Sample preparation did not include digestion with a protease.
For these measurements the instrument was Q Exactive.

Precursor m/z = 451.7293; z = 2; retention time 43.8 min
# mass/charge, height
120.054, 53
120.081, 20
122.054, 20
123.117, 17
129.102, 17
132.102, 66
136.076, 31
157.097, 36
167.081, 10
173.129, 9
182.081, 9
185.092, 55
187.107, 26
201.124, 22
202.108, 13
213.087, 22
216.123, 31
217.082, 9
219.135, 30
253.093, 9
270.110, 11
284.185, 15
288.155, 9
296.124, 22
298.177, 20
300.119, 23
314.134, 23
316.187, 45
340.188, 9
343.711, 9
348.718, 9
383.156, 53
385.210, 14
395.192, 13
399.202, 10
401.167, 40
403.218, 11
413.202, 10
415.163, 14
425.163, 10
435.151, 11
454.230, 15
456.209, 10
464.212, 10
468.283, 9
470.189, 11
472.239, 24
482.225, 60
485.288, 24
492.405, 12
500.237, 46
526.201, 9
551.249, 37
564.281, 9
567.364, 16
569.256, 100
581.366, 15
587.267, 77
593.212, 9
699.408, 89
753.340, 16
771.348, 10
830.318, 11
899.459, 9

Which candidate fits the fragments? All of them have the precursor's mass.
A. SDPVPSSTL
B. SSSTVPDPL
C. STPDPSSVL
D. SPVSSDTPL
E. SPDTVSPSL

Final answer: E, SPDTVSPSL.

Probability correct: 0.99
Interpreted peaks:
* 569.256 = b6-18
* 587.267 = b6
* 132.102 = y1
* 482.225 = b5-18
* 185.092 = b2
* 383.156 = b4-18
* 500.237 = b5
* 316.187 = y3
* 401.167 = b4
* 157.097 = a2
* 219.135 = y2
* 187.107 = internal-VS
* 472.239 = a5
* 300.119 = b3
* 314.134 = internal-PDT
* 296.124 = internal-PDT-18
* 201.124 = y2-18
* 213.087 = internal-PD
* 298.177 = y3-18
* 753.340 = b8-18
* 385.210 = y4-18
* 403.218 = y4
* 413.202 = internal-PDTV
* 771.348 = b8
* 167.081 = b2-18
* 217.082 = internal-DT
* 288.155 = internal-TVS